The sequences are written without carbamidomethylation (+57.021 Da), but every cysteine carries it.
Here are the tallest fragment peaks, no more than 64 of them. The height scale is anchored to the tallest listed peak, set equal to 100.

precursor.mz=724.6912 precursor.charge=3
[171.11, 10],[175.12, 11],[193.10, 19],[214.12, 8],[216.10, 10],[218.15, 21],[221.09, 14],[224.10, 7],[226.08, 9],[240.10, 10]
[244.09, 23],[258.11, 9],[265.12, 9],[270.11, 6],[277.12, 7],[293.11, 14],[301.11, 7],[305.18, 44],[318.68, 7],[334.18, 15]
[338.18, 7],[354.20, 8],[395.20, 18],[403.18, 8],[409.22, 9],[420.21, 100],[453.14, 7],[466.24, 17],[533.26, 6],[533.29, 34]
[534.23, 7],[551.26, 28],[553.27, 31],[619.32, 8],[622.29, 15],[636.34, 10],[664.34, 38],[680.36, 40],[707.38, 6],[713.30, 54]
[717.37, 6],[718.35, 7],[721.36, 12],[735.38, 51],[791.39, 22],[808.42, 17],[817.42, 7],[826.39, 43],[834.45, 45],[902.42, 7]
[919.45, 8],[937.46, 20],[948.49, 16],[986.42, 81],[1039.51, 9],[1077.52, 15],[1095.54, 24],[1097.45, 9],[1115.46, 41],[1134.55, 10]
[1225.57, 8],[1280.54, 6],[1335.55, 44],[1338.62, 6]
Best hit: LGEHNIAVNEGTEQFIN[Deamidated]SAK
Confidence: firm, 99%
Competing matches: none
Modified residues: deamidation on N17 | Molecular formula: C93H146N26O34 | Monoisotopic mass: 2171.0495 Da | Mass error: +1.1 ppm | Explained intensity: 57% | Backbone bonds with an ion: 15 of 19 | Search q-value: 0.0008
Ion assignments: [(171.11, "b2+"), (214.12, "internal VN"), (216.10, "internal NE-CO"), (218.15, "y2+"), (226.08, "internal NE-H2O"), (240.10, "internal EQ-H2O"), (244.09, "internal NE"), (258.11, "internal EQ"), (301.11, "internal NEG"), (305.18, "y3+"), (403.18, "y4-NH3+"), (409.22, "b8-NH3++"), (420.21, "y4+"), (466.24, "b9-NH3++"), (533.29, "y5+"), (534.23, "b5-NH3+"), (551.26, "b5+"), (636.34, "a6+"), (664.34, "b6+"), (680.36, "y6+"), (707.38, "a7+"), (717.37, "b7-H2O+"), (718.35, "b7-NH3+"), (735.38, "b7+"), (791.39, "y7-NH3+"), (808.42, "y7+"), (817.42, "b8-NH3+"), (834.45, "b8+"), (919.45, "y8-H2O+"), (937.46, "y8+"), (948.49, "b9+"), (1077.52, "b10+"), (1095.54, "y10+"), (1134.55, "b11+"), (1338.62, "y12+")]

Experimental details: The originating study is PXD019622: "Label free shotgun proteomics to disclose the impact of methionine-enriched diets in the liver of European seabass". Source organism: Dicentrarchus labrax. Liver protein extracted in urea/thiourea/CHAPS, 2-D cleanup, SP3 preparation, Trypsin/LysC digestion; nanoLC on 50 cm C18 EASY-Spray column coupled to Q Exactive, positive DDA top-10 HCD; TOP3 precursor-intensity label-free quantification. Conditions of this sample: material: liver; time: 85 days of feeding. The digestion used trypsin. Spectra were acquired on Q Exactive.